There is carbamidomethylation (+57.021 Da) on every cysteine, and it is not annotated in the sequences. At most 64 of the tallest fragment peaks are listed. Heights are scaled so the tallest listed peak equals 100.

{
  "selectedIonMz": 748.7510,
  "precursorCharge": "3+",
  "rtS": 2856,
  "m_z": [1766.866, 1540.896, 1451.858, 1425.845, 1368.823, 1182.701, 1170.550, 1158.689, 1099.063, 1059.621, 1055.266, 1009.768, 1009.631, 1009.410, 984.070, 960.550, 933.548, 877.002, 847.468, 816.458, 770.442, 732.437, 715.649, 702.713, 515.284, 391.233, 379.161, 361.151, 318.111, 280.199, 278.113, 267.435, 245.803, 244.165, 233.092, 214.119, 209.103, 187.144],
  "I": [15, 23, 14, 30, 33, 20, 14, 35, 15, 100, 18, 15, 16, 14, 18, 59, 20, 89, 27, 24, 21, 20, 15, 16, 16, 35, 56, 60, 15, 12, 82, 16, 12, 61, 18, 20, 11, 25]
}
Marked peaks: 244.165 y2 +PK; 391.233 y3 +F; 732.437 y6 +NVK; 847.468 y7 +D; 960.550 y8 +L; 1059.621 y9 +V; 1158.689 y10 +V; 1368.823 y12 +PL; 1425.845 y13 +G; 770.442 y14^2+ +N; 877.002 y17^2+ +GGV; 933.548 y18^2+ +I; 984.070 y19^2+ +T; 278.113 b2 +YN; 379.161 b3 +T; 361.151 b3-H2O; 214.119 int. VN
Interpretation: YNTIGGVNGPLVVLDNVKFPK - 0.99
Mods: none | Precursor error: -0.1 ppm | Species: Chaetomium thermophilum | Order not shown by the fragments: Y1-N2, G5-V7, P10-L11, N16-K18, P20-K21

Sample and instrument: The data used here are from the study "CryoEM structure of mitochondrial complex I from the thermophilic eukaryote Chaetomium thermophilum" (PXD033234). Origin (species): Thermochaetoides thermophila. Recorded for this sample: material: purified mitochondrial complex I. The digest was prepared with trypsin. Acquisition details: instrument Orbitrap Fusion Lumos, fragmentation HCD.